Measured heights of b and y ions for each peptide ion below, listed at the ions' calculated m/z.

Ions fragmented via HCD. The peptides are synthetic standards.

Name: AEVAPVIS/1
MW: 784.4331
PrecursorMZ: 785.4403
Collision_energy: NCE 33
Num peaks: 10
201.087 68 b(2)+
219.134 33 y(2)+
300.155 100 b(3)+
318.202 3 y(3)+
371.193 34 b(4)+
415.255 100 y(4)+
468.245 26 b(5)+
486.292 15 y(5)+
567.314 19 b(6)+
680.398 5 b(7)+

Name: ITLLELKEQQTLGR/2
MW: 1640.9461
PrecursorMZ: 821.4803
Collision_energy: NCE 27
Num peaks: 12
232.140 25 y(2)+
328.223 50 b(3)+
441.307 25 b(4)+
570.350 50 b(5)+
657.872 50 y(11)++
702.389 50 y(6)+
714.414 100 y(12)++
764.938 50 y(13)++
831.432 100 y(7)+
959.527 100 y(8)+
1072.611 100 y(9)+
1201.654 75 y(10)+

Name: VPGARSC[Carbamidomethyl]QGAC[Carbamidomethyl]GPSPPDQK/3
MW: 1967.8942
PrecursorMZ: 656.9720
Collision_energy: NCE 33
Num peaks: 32
147.113 6 y(1)+
197.128 8 b(2)+
275.171 20 y(2)+
292.656 5 y(5)++
384.698 14 y(7)++
390.198 4 y(3)+
413.209 1 y(8)++
428.708 1 b(8)++
457.219 9 b(9)++
487.251 12 y(4)+
492.738 8 b(10)++
493.224 10 y(9)++
572.753 3 b(11)++
584.304 100 y(5)+
601.264 4 b(12)++
621.283 1 y(12)++
671.336 14 y(6)+
693.306 1 b(14)++
768.389 29 y(7)+
825.410 40 y(8)+
856.409 4 b(8)+
858.383 3 y(16)++
886.894 32 y(17)++
913.431 6 b(9)+
935.420 34 y(18)++
984.468 20 b(10)+
985.441 29 y(9)+
1056.478 4 y(10)+
1113.499 5 y(11)+
1144.499 4 b(11)+
1201.520 8 b(12)+
1385.605 2 b(14)+

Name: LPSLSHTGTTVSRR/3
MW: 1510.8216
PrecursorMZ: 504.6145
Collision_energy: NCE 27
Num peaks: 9
175.119 2 y(1)+
211.144 9 b(2)+
298.176 4 b(3)+
439.246 2 y(8)++
507.776 11 y(9)++
551.292 30 y(10)++
607.834 21 y(11)++
651.350 100 y(12)++
699.876 66 y(13)++

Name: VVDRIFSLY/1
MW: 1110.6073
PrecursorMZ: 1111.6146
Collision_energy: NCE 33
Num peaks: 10
199.144 13 b(2)+
295.165 5 y(2)+
314.171 6 b(3)+
470.272 35 b(4)+
583.356 10 b(5)+
730.425 10 b(6)+
798.451 100 y(6)+
817.457 14 b(7)+
913.478 9 y(7)+
930.541 33 b(8)+

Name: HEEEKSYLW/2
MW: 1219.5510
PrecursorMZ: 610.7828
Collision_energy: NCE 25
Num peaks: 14
205.097 39 y(1)+
267.109 44 b(2)+
318.181 33 y(2)+
396.151 6 b(3)+
452.196 17 b(7)++
508.738 100 b(8)++
525.194 17 b(4)+
653.289 28 b(5)+
740.321 6 b(6)+
825.414 6 y(6)+
903.384 28 b(7)+
954.457 33 y(7)+
1016.468 39 b(8)+
1083.499 28 y(8)+

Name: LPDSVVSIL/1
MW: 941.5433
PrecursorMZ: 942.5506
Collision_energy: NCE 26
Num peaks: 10
211.144 2 b(2)+
245.186 2 y(2)+
326.171 6 b(3)+
413.203 14 b(4)+
431.286 3 y(4)+
512.271 66 b(5)+
611.340 100 b(6)+
698.372 58 b(7)+
811.456 61 b(8)+
829.467 7 y(8)+

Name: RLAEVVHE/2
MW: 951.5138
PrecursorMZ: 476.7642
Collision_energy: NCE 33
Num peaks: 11
148.060 2 y(1)+
285.119 53 y(2)+
341.230 1 b(3)+
384.188 3 y(3)+
403.238 13 b(7)++
470.272 18 b(4)+
483.256 1 y(4)+
569.341 37 b(5)+
668.409 100 b(6)+
796.420 1 y(7)+
805.468 1 b(7)+

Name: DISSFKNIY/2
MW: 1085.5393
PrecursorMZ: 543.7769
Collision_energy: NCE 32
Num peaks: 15
182.081 100 y(1)+
229.118 71 b(2)+
295.165 5 y(2)+
316.150 12 b(3)+
403.182 3 b(4)+
409.208 3 y(3)+
486.263 3 y(8)++
537.303 27 y(4)+
550.251 7 b(5)+
678.346 35 b(6)+
684.372 21 y(5)+
771.404 14 y(6)+
792.389 75 b(7)+
858.436 71 y(7)+
905.473 29 b(8)+